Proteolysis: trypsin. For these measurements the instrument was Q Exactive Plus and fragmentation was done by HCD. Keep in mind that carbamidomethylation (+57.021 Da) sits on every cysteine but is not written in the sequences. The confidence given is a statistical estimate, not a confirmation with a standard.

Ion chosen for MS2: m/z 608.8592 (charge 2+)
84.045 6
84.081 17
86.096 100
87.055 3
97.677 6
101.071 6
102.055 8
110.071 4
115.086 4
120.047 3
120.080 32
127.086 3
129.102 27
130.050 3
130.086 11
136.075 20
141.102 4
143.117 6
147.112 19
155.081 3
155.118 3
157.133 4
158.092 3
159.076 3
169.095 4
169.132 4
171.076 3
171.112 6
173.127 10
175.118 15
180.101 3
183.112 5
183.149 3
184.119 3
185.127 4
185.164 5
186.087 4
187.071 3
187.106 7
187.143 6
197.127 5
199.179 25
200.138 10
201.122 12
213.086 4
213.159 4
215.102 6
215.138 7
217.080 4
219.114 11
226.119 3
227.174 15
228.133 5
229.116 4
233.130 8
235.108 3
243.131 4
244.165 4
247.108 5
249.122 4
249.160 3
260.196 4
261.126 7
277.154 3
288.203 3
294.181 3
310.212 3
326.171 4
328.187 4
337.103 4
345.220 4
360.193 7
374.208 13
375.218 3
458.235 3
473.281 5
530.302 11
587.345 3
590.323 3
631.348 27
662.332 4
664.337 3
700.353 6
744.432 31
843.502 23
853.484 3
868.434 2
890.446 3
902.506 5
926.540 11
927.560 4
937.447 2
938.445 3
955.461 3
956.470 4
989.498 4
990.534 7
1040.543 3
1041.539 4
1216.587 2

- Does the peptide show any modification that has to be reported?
  The answer is yes: oxidation on M3.

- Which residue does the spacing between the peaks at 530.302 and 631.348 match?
  Measured gap 101.046 versus residue mass 101.048: a match to threonine (T).

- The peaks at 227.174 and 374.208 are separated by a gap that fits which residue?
  Gap of 147.034 observed, consistent with residue mass 147.035 for methionine (M) with oxidation.

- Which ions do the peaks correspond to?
  imm. L/I 86.096; b7 744.432; y6 631.348; a2 199.179; y8 843.502; b2 227.174; y1 175.118; b3 374.208; y9-64 926.540; y5 530.302; y9 990.534; internal LM[+15.9949]V 360.193; imm. Q 101.071; imm. Q-17 84.045; b4 473.281; y3 345.220; b3-64 310.212; y1-17 158.092; y2 288.203

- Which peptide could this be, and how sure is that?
  * LLM[+15.9949]VLTGQGIR - 99%

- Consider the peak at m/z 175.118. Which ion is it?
  m/z 175.118 is labelled y1, which refers to the last residue (R), charge 1+.

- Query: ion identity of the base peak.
  At m/z 86.096 the ion is imm. L/I, which denotes the immonium ion of leucine or isoleucine.